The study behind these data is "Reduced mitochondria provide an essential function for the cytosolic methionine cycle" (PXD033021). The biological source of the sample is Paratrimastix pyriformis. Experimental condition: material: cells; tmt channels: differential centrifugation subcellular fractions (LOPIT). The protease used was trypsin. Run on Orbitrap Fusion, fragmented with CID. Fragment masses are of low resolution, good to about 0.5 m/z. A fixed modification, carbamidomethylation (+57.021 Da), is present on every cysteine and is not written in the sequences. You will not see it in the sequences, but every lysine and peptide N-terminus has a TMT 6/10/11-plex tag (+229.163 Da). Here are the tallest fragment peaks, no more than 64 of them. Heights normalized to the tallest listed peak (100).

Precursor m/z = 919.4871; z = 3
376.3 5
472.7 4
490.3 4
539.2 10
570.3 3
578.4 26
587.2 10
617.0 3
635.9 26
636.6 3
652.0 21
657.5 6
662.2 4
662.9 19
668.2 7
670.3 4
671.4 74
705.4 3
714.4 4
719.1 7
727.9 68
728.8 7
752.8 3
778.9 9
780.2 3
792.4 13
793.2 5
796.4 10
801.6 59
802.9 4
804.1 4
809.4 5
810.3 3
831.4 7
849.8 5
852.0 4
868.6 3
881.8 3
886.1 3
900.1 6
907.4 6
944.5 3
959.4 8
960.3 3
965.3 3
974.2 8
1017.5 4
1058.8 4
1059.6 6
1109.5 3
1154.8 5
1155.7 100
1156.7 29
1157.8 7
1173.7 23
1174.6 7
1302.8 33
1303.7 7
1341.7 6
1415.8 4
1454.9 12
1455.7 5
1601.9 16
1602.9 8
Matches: {"EMPPFLDNPALFPVYQEYK": "confident"}
Modifications: only the fixed ones
Formula: C126[13C]8H196N24[15N]2O34S
Taxon: Paratrimastix pyriformis
Residues whose order the peaks leave open: E1-M2, P4-F5, P13-V14
Ion assignments: y7 1155.7, b10^2 671.4, b11^2 727.9, b12^2 801.6, y8 1302.8, y7 13C 1156.7, b9^2 635.9, y7^2 578.4, b8 1173.7, y8^2 652.0, b12 1601.9, y11^2 or b12-H2O^2 792.4, b11 1454.9, y2 539.2, b3 587.2, y4 796.4, b12 13C 1602.9, y5 959.4, b8 13C 1174.6, y3 668.2, b5 831.4, y8 13C 1303.7, b7 1059.6, b10 1341.7, b11 13C 1455.7, y1 376.3, b2 490.3, y9 1415.8, b6 944.5, b17^2 1109.5, y5 13C 960.3